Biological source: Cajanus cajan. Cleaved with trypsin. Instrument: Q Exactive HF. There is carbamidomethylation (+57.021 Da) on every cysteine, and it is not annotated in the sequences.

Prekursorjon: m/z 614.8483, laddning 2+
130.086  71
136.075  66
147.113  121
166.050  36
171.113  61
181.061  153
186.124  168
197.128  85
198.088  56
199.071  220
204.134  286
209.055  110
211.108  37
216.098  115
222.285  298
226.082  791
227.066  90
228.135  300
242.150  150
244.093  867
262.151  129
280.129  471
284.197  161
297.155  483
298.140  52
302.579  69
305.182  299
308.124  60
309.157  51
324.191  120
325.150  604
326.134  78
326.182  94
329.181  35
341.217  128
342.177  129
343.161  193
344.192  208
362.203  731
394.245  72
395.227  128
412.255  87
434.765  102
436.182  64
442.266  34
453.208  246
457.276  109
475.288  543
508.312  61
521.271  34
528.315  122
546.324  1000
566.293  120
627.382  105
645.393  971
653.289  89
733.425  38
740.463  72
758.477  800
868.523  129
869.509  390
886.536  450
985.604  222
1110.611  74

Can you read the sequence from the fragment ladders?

Converting the precursor at m/z 614.8483 (2+) to neutral mass gives 1227.682 Da.

Take water plus a proton (19.018) as the start and read the y series from the C-terminus:
y1 147.113: +128.095 = K
y2 204.134: +57.021 = G
y3 305.182: +101.048 = T
y4 362.203: +57.021 = G
y5 475.288: +113.085 = L/I
y6 546.324: +71.036 = A
y7 645.393: +99.069 = V
y8 758.477: +113.084 = L/I
y9 886.536: +128.059 = Q
y10 985.604: +99.068 = V
From the end of the y ladder to the whole peptide (MH+): 243.09 = a gap that fits D + Q, or E + N, or G + W (order open)

b series, read from the N-terminus, beginning at a proton (1.007):
b2 244.093: +243.086 = a gap that fits D + Q, or E + N, or G + W (order open)
b3 343.161: +99.068 = V

Sequence with mass gaps: [243.086 Da]VQLVALGTGK. Read L as L or I.

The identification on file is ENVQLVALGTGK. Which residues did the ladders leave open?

243.086 = EN (calculated 243.086)
The whole peptide comes to 1227.682 Da, against 1227.682 measured.

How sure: secure, 99%
Fragment assignments:
* 130.086 = y1-NH3+
* 147.113 = y1+
* 171.113 = internal VA
* 186.124 = y2-H2O+
* 204.134 = y2+
* 216.098 = a2+
* 226.082 = b2-H2O+
* 227.066 = b2-NH3+
* 228.135 = internal VQ
* 242.150 = internal QL
* 244.093 = b2+
* 284.197 = internal LVA
* 305.182 = y3+
* 325.150 = b3-H2O+
* 326.134 = b3-NH3+
* 329.181 = internal LGTG
* 341.217 = internal VQL
* 342.177 = internal NVQ
* 343.161 = b3+
* 344.192 = y4-H2O+
* 362.203 = y4+
* 412.255 = internal QLVA
* 434.765 = y9-H2O++
* 453.208 = b4-H2O+
* 457.276 = y5-H2O+
* 475.288 = y5+
* 528.315 = y6-H2O+
* 546.324 = y6+
* 566.293 = b5-H2O+
* 627.382 = y7-H2O+
* 645.393 = y7+
* 740.463 = y8-H2O+
* 758.477 = y8+
* 868.523 = y9-H2O+
* 869.509 = y9-NH3+
* 886.536 = y9+
* 985.604 = y10+